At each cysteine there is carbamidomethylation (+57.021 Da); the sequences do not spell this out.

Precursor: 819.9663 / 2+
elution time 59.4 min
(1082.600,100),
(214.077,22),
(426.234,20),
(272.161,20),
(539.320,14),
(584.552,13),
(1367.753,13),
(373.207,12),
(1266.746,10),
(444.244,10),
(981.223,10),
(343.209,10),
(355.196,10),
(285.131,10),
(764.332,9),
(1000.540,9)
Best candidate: AK[Lactyl]TALPAQSAATLPAR (prob. 40%)
Observed mass: 1637.918 Da
Annotation: 272.161 -> b2, 343.209 -> y3, 355.196 -> b3-H2O, 373.207 -> b3, 426.234 -> b4-H2O, 444.244 -> b4, 539.320 -> b5-H2O, 1082.600 -> b11, 1367.753 -> y14

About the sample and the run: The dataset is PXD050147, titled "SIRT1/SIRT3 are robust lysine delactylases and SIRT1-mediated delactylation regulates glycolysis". Organism of origin: Homo sapiens. Digestion protease: trypsin. The instrument in this experiment was Q Exactive HF; ions were fragmented by HCD.